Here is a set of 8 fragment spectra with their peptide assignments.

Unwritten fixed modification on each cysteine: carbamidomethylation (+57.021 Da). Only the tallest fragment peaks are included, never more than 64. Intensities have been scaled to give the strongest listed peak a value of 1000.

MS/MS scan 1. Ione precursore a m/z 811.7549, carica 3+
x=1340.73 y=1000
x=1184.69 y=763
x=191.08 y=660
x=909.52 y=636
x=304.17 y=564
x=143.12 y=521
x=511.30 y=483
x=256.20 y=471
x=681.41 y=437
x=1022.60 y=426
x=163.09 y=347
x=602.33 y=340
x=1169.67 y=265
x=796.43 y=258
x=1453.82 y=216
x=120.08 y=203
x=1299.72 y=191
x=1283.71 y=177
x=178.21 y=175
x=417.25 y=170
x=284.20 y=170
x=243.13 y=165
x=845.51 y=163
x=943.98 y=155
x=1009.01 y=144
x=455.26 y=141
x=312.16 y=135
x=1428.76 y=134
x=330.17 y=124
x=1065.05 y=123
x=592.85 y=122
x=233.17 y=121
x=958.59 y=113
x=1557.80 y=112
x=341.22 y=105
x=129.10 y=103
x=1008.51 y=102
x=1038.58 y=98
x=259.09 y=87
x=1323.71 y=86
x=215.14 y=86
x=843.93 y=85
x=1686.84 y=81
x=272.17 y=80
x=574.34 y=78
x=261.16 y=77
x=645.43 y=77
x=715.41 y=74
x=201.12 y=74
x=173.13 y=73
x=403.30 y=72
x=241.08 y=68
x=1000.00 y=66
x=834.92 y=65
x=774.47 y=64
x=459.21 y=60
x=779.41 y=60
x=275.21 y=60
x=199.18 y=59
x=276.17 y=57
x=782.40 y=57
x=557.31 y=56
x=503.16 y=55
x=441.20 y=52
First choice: [+42.0106]-FIIESLEEEDPELAEEIKKK picked at isotope +2
Assignment confidence: 0.99
Identified fragments: 120.08 = imm(F), 129.10 = y1-H2O, 275.21 = y2, 312.16 = internal-IES-H2O, 330.17 = internal-IES, 403.30 = y3, 459.21 = internal-ESLE, 503.16 = internal-EEED, 592.85 = y10^2, 645.43 = y5, 774.47 = y6, 779.41 = y13^2, 834.92 = y14-H2O^2, 843.93 = y14^2, 845.51 = y7, 943.98 = y16^2, 958.59 = y8, 1008.51 = y17^2, 1009.01 = y17^2 13C, 1065.05 = y18^2, 1184.69 = y10, 1299.72 = y11, 1428.76 = y12, 1557.80 = y13, 1686.84 = y14

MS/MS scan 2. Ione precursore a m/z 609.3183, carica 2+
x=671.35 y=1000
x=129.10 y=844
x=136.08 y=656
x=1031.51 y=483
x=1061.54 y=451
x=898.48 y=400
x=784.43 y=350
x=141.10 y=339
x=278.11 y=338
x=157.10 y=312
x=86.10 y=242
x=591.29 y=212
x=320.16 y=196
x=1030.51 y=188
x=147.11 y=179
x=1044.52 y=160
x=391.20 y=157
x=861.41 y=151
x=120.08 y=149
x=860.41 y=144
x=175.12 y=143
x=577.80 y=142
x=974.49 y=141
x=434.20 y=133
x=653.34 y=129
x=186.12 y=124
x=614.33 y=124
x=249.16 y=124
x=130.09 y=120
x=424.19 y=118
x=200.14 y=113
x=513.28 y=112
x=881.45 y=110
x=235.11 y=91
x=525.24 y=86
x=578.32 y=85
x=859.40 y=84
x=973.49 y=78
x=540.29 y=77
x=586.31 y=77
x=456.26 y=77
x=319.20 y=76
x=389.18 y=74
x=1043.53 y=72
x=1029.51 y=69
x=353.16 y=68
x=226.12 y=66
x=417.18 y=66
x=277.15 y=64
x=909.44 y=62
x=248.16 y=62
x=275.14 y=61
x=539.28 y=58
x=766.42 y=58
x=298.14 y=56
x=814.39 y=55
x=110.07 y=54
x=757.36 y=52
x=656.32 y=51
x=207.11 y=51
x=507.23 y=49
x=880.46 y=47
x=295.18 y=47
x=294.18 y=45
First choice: [+42.0106]-IYNIGTGHATK picked at isotope +1
Assignment confidence: 0.99
Identified fragments: 86.10 = imm(L/I), 110.07 = imm(H), 129.10 = y1-H2O, 130.09 = y1-NH3, 136.08 = imm(Y), 147.11 = y1, 248.16 = y2, 278.11 = internal-YN, 319.20 = y3, 353.16 = internal-GTGH, 391.20 = internal-YNI, 456.26 = y4, 513.28 = y5, 614.33 = y6, 653.34 = y7-H2O, 671.35 = y7, 766.42 = y8-H2O, 784.43 = y8, 1043.53 = y10-H2O, 1044.52 = y10-NH3, 1061.54 = y10

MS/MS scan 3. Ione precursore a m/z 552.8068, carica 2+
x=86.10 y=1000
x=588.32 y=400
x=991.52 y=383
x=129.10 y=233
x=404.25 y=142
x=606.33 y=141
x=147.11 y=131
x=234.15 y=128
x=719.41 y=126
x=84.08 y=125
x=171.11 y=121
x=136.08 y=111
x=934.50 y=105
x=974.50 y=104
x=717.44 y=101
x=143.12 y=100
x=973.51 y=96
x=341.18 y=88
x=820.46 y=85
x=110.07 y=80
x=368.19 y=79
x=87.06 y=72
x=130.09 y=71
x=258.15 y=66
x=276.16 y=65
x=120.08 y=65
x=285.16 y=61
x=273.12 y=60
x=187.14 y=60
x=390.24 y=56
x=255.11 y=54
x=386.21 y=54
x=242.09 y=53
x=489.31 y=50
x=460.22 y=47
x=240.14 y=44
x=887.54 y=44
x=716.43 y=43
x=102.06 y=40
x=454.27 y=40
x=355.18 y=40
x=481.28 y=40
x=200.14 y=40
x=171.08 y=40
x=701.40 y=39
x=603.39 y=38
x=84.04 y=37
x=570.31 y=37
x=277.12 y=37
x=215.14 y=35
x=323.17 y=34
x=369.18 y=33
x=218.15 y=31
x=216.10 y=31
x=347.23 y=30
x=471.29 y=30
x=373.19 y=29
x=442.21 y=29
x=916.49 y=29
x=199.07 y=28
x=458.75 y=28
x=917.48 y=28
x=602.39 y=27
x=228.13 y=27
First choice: IGNTLW[+15.9949]GISK
Assignment confidence: 0.99
Identified fragments: 84.08 = imm(K-NH3), 86.10 = imm(L/I), 87.06 = imm(N), 129.10 = y1-H2O, 130.09 = y1-NH3, 143.12 = a2, 147.11 = y1, 171.11 = b2, 187.14 = internal-TL-CO, 215.14 = internal-TL, 216.10 = internal-NT, 234.15 = y2, 240.14 = internal-GIS-H2O, 255.11 = internal-GNT-H2O, 258.15 = internal-GIS, 273.12 = internal-GNT, 285.16 = b3, 347.23 = y3, 368.19 = b4-H2O, 369.18 = b4-NH3, 373.19 = internal-LW[+15.9949]G, 386.21 = b4, 404.25 = y4, 458.75 = y8-H2O^2, 460.22 = internal-W[+15.9949]GIS, 481.28 = b5-H2O, 588.32 = y5-H2O, 606.33 = y5, 701.40 = y6-H2O, 719.41 = y6, 820.46 = y7, 916.49 = y8-H2O, 917.48 = y8-NH3, 934.50 = y8, 973.51 = y9-H2O, 974.50 = y9-NH3, 991.52 = y9

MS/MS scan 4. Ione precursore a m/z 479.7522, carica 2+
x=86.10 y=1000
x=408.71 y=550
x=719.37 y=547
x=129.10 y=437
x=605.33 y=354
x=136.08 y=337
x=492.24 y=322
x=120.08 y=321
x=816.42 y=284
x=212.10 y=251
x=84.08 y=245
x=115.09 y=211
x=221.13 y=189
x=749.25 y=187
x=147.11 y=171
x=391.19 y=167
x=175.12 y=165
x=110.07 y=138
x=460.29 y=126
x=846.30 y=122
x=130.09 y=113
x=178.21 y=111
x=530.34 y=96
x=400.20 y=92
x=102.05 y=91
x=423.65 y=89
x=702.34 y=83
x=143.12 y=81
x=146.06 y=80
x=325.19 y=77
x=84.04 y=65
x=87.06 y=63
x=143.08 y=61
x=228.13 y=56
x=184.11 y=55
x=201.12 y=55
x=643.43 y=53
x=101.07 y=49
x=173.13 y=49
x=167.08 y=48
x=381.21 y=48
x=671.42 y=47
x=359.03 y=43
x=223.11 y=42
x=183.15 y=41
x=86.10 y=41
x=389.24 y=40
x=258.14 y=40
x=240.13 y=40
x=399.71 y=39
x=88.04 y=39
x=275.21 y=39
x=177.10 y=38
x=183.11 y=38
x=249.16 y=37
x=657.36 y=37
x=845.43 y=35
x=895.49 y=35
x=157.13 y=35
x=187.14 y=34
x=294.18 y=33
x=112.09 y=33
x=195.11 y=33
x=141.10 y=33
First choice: [+42.0106]-VPNLTSER picked at isotope +1
Assignment confidence: 0.90
Identified fragments: 84.04 = imm(E-H2O), 86.10 = imm(L/I), 87.06 = imm(N), 102.05 = imm(E), 112.09 = imm(R-NH3), 175.12 = y1, 184.11 = internal-PN-CO, 212.10 = internal-PN, 221.13 = b2-H2O, 228.13 = internal-NL, 325.19 = a3, 391.19 = y3, 399.71 = y7-H2O^2, 400.20 = y7-NH3^2, 408.71 = y7^2, 492.24 = y4, 605.33 = y5, 702.34 = y6-NH3, 719.37 = y6, 816.42 = y7

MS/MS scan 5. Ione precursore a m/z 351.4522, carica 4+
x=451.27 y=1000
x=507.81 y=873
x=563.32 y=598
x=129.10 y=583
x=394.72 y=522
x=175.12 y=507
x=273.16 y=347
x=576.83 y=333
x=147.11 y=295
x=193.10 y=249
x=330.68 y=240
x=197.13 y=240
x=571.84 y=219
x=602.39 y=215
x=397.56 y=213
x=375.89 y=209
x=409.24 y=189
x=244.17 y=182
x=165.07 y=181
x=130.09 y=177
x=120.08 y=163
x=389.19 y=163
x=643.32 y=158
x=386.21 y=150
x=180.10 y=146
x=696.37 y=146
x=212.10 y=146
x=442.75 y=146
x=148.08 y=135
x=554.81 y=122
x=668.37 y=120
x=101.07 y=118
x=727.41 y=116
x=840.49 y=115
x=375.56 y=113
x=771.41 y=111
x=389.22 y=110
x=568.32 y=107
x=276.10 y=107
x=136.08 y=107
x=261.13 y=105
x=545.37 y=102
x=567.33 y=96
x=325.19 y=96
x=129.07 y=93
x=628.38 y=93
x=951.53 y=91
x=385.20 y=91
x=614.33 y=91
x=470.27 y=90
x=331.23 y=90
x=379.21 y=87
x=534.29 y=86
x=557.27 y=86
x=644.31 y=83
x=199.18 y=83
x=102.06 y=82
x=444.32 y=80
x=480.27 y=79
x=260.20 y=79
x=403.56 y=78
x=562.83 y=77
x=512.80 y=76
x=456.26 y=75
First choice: IM[+15.9949]QILKDRVDR
Assignment confidence: 0.99
Identified fragments: 101.07 = imm(Q), 175.12 = y1, 197.13 = b2-CH4SO, 261.13 = b2, 273.16 = y4^2, 276.10 = internal-M[+15.9949]Q, 325.19 = b3-CH4SO, 330.68 = y5^2, 386.21 = y6-NH3^2, 389.19 = b3, 389.22 = y3, 394.72 = y6^2, 442.75 = y7-NH3^2, 451.27 = y7^2, 562.83 = y9-H2O^2, 563.32 = y9-NH3^2, 571.84 = y9^2, 643.32 = y5-NH3, 771.41 = y6-NH3

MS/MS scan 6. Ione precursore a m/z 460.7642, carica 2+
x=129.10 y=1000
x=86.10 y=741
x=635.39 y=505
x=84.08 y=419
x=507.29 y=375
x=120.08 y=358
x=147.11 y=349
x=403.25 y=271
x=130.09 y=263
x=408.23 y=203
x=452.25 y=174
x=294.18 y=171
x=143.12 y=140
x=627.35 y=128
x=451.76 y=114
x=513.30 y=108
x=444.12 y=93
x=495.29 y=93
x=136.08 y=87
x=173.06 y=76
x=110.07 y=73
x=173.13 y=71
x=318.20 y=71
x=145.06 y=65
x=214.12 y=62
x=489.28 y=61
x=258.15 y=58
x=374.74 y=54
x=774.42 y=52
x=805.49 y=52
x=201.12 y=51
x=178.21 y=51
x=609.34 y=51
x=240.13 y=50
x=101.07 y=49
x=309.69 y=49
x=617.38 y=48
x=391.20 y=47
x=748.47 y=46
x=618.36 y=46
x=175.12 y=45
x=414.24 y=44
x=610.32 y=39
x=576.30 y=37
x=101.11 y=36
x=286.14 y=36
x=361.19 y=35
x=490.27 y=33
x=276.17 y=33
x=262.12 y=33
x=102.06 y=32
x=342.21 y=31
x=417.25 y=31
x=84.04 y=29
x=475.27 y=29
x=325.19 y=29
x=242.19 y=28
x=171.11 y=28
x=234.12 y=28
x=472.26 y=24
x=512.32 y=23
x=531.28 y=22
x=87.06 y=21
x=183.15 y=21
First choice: N[+0.9840]GIKVNFK
Assignment confidence: 0.99
Identified fragments: 84.08 = imm(K-NH3), 86.10 = imm(L/I), 87.06 = imm(N), 101.11 = imm(K), 120.08 = imm(F), 129.10 = y1-H2O, 130.09 = y1-NH3, 143.12 = internal-GI-CO, 145.06 = a2, 147.11 = y1, 171.11 = internal-GI, 173.06 = b2, 214.12 = internal-VN, 234.12 = internal-NF-CO, 242.19 = internal-IK, 258.15 = a3, 262.12 = internal-NF, 276.17 = y2-H2O, 286.14 = b3, 294.18 = y2, 309.69 = y5-NH3^2, 318.20 = y5^2, 342.21 = internal-KVN, 361.19 = internal-VNF, 374.74 = y6^2, 391.20 = y3-NH3, 403.25 = y7^2, 408.23 = y3, 414.24 = b4, 451.76 = prec-H2O^2, 452.25 = prec-NH3^2, 489.28 = y4-H2O, 490.27 = y4-NH3, 495.29 = b5-H2O, 507.29 = y4, 513.30 = b5, 609.34 = b6-H2O, 610.32 = b6-NH3, 618.36 = y5-NH3, 627.35 = b6, 635.39 = y5, 748.47 = y6, 774.42 = b7, 805.49 = y7

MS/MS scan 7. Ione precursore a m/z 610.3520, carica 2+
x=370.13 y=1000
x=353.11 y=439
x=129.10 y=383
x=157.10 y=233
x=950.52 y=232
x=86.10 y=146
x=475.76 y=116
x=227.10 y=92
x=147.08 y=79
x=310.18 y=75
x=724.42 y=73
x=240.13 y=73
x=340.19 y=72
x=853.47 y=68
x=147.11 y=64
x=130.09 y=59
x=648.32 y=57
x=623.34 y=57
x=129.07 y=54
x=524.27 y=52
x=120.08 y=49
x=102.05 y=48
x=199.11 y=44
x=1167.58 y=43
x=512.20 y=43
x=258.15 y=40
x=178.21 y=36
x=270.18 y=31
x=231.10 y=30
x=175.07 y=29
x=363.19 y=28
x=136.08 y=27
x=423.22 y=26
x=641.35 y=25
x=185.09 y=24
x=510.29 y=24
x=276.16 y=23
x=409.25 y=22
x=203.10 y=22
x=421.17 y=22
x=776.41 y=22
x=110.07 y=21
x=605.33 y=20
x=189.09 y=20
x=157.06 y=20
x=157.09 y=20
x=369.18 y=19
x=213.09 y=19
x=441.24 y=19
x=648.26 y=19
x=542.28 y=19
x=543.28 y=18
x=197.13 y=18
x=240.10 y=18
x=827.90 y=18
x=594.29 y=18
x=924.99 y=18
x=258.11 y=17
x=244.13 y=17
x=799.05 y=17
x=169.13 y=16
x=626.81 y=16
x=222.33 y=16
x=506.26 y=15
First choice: [+42.0106]-LLPELTTVYK picked at isotope +1
Assignment confidence: 0.99
Identified fragments: 86.10 = imm(L/I), 102.05 = imm(E), 129.10 = y1-H2O, 130.09 = y1-NH3, 136.08 = imm(Y), 147.11 = y1, 310.18 = y2, 340.19 = internal-LPE, 409.25 = y3, 441.24 = internal-PELT, 475.76 = y8^2, 510.29 = y4, 542.28 = internal-PELTT, 543.28 = internal-PELTT 13C, 641.35 = internal-PELTTV, 724.42 = y6, 853.47 = y7, 950.52 = y8

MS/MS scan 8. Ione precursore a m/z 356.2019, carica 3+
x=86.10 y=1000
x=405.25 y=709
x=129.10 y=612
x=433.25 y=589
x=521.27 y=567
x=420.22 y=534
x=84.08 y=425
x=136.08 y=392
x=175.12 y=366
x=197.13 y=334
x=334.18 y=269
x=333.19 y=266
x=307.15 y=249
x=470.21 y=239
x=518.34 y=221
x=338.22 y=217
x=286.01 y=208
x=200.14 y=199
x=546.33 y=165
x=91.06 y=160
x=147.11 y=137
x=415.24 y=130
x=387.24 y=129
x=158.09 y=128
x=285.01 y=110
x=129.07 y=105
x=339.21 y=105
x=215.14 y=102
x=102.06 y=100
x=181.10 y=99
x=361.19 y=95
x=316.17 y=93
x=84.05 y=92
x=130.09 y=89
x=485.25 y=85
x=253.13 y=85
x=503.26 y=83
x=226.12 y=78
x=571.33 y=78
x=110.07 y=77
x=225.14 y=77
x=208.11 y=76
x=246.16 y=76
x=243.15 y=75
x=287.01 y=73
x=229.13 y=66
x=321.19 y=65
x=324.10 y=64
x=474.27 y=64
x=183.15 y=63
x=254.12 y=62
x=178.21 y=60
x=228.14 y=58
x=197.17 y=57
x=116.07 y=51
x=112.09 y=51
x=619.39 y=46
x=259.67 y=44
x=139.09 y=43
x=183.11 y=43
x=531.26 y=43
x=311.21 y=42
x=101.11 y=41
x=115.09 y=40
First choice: [+42.0106]-KYVLKWST
Assignment confidence: 0.95
Identified fragments: 84.08 = imm(K-NH3), 86.10 = imm(L/I), 101.11 = imm(K), 102.06 = y1-H2O, 136.08 = imm(Y), 316.17 = b2-H2O, 334.18 = b2, 405.25 = a3, 415.24 = b3-H2O, 433.25 = b3, 474.27 = b7^2, 503.26 = y4-H2O, 518.34 = a4, 521.27 = y4, 546.33 = b4

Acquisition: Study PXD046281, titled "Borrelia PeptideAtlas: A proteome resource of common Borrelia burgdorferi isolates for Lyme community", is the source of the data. Species of origin: Borreliella burgdorferi.